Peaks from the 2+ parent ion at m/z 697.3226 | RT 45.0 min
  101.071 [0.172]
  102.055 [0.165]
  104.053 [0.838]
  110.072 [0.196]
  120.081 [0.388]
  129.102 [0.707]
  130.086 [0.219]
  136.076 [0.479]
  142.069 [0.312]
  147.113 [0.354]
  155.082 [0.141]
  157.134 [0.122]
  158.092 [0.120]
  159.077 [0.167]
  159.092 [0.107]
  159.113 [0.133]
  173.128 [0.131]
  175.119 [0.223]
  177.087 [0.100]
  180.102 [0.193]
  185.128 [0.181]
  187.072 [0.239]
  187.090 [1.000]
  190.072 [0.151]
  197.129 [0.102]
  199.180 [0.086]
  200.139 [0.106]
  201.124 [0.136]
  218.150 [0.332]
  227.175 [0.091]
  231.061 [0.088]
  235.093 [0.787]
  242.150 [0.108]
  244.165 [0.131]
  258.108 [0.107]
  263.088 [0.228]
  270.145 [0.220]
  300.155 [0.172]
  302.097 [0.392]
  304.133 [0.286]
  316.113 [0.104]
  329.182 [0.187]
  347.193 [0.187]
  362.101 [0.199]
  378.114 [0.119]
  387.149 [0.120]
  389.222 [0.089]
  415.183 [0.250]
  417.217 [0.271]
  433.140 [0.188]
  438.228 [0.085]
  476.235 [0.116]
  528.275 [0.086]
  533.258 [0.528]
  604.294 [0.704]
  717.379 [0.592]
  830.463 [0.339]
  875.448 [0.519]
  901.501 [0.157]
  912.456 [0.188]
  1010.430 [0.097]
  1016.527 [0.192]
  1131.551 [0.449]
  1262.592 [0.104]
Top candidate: MMDDALLAGEEAK (0.99)
Mods: none; Elemental formula: C57H96N14O22S2; Precursor mass error: +3.0 ppm; Matched intensity: 63%; Precursor neutral mass: 1392.631 Da; Residues whose order the peaks leave open: none
Peak identities:
104.053	imm. M
235.093	a(2)
129.102	y(1)-18
604.294	y(6)
717.379	y(7)
533.258	y(5)
1131.551	y(11)
302.097	int(DDA)
147.113	y(1)
830.463	y(8)
218.150	y(2)
415.183	int(DDAL)
187.072	int(DA)
263.088	b(2)
130.086	y(1)-17
362.101	int(MDD)
1016.527	y(10)
433.140	int(MDDA)
329.182	y(3)-18
347.193	y(3)
185.128	int(AL)
300.155	int(DAL)
159.077	int(DA-28)
102.055	imm. E
901.501	y(9)
201.124	y(2)-17
157.134	int(AL-28)
387.149	int(AGEE)
378.114	b(3)
476.235	y(4)
242.150	int(LAG)
258.108	int(AGE)
200.139	y(2)-18
1262.592	y(12)
316.113	int(GEE)
227.175	int(LL)
231.061	int(DD)
199.180	int(LL-28)

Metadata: Cleaved with trypsin. Mass spectrometer: Q Exactive HF. Fragmentation method: HCD.